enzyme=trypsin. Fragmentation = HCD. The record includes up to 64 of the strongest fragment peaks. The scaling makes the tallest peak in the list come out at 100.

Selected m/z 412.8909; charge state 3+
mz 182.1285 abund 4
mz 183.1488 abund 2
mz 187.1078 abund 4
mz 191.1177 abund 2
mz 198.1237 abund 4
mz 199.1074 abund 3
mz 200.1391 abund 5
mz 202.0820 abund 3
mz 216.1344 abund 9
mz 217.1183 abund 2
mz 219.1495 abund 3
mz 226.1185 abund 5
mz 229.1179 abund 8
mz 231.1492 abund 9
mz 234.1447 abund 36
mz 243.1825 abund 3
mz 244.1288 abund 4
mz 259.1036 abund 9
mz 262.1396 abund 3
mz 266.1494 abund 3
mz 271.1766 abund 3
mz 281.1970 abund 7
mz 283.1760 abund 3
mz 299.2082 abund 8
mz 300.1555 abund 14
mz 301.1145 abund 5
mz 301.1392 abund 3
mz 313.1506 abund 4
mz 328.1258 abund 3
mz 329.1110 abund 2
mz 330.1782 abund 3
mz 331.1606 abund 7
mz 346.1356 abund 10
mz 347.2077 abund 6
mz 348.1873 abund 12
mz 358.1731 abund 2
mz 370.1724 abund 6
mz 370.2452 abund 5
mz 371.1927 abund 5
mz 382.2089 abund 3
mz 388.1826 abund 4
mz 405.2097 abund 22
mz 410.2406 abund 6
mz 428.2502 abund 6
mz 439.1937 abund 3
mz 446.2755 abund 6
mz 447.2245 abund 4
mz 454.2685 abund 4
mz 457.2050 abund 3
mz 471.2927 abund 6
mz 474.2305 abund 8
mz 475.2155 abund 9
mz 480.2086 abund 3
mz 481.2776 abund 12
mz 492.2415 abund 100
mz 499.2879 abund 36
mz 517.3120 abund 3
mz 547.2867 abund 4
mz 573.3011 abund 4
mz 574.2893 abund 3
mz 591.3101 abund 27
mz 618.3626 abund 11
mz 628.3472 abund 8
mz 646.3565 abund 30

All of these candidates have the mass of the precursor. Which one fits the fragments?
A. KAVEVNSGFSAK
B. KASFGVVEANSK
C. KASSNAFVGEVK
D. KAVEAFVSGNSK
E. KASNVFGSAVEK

D fits best.

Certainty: very strong, 99%
Fragment matches: 492.2415 = y5, 234.1447 = y2, 499.2879 = b5, 646.3565 = b6, 591.3101 = y6, 405.2097 = y4, 300.1555 = int AVE, 481.2776 = b5-18, 348.1873 = y3, 618.3626 = a6, 346.1356 = int SGNS, 259.1036 = int SGN, 475.2155 = y5-17, 216.1344 = y2-18, 628.3472 = b6-18, 299.2082 = b3, 474.2305 = y5-18, 229.1179 = int VE, 281.1970 = b3-18, 331.1606 = y3-17, 410.2406 = b4-18, 428.2502 = b4, 471.2927 = a5, 371.1927 = int AVEA, 226.1185 = int VSG-18, 200.1391 = b2, 388.1826 = y4-17, 447.2245 = int VEAF, 573.3011 = y6-18, 187.1078 = int VS, 182.1285 = b2-18, 244.1288 = int VSG, 202.0820 = int NS, 574.2893 = y6-17, 330.1782 = y3-18, 358.1731 = int VSGN, 217.1183 = y2-17